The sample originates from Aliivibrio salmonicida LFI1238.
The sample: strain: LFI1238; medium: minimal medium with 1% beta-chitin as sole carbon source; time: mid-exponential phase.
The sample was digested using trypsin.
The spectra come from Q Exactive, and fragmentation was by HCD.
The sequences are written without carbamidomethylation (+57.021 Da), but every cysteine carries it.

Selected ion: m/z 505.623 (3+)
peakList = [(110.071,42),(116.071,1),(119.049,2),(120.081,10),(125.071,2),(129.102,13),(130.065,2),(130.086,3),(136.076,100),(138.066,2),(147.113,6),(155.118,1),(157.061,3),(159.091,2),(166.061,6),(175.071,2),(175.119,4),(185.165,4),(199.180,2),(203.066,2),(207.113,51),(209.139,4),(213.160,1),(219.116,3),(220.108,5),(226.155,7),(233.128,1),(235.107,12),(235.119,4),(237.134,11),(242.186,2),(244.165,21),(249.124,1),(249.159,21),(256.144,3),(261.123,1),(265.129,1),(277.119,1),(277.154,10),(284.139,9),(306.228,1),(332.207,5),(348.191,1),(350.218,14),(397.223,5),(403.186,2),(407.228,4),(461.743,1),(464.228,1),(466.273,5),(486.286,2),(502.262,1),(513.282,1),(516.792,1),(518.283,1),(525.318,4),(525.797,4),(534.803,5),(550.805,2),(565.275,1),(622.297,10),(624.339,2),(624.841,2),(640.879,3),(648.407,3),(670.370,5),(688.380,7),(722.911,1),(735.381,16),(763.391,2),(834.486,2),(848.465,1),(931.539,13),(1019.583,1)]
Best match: AYLVHPWLKYPK
Match probability: 0.99
Share of listed intensity explained: 78% | Precursor neutral mass: 1513.847 Da | Residues the ladder does not order: A1-Y2, L8-K9
Matched peaks: [(136.08, "imm Y"), (207.11, "a2"), (110.07, "imm H"), (249.16, "internal YL-CO"), (244.17, "y2"), (350.22, "internal LVH"), (129.10, "y1-H2O"), (931.54, "y7"), (235.11, "b2"), (237.13, "internal VH"), (277.15, "internal YL"), (284.14, "internal PW"), (688.38, "internal PWLKY"), (226.16, "y2-H2O"), (147.11, "y1"), (397.22, "internal PWL"), (466.27, "y7 2+"), (534.80, "y8 2+"), (407.23, "y3"), (235.12, "internal HP"), (185.17, "internal LV-CO"), (525.32, "internal PWLK"), (209.14, "internal VH-CO"), (130.09, "y1-NH3"), (640.88, "y10 2+"), (648.41, "y5"), (256.14, "internal PW-CO"), (834.49, "y6"), (159.09, "imm W"), (242.19, "internal LK"), (348.19, "b3"), (213.16, "internal LV"), (233.13, "internal YP-CO"), (513.28, "internal YLVH"), (261.12, "internal YP")]